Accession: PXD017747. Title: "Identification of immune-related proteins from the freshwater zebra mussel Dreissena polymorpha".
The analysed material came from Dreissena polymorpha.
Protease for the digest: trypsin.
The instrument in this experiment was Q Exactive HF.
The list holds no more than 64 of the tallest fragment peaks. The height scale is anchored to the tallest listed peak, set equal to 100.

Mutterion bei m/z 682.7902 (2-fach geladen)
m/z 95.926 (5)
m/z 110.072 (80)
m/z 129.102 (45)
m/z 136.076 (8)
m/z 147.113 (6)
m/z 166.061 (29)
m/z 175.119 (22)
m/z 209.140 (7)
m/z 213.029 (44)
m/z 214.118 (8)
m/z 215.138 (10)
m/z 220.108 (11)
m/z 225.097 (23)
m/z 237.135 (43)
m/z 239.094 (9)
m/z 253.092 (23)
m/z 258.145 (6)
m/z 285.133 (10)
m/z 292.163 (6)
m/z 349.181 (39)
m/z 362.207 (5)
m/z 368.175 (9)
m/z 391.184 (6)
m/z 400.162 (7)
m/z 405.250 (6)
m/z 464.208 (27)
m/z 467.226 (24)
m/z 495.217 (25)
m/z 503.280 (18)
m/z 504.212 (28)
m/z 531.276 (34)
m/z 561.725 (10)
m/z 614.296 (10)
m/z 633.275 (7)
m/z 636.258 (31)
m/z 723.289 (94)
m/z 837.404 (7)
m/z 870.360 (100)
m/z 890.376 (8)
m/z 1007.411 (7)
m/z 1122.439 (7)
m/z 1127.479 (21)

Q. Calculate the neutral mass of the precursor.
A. By the relation M = (m/z − 1.00728) × 2, M is 1363.566 Da.

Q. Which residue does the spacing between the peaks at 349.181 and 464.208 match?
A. Difference 115.027, in line with aspartate (D) (residue mass 115.027).

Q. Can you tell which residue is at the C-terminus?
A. Arginine, written R.

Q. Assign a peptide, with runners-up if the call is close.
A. LEDHFSGDDSSR - near certain, 99%

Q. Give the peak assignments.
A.
870.36  y(8)
723.29  y(7)
110.07  immonium H
349.18  y(3)
636.26  y(6)
504.21  y(9)++
464.21  y(4)
495.22  b(4)
467.23  a(4)
225.10  DH-CO internal
253.09  DH internal
175.12  y(1)
285.13  HF internal
561.73  y(10)++
215.14  a(2)
1122.44  y(10)
400.16  DHF internal
1007.41  y(9)

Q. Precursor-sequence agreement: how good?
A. Expected m/z 682.7893; deviation +1.3 ppm.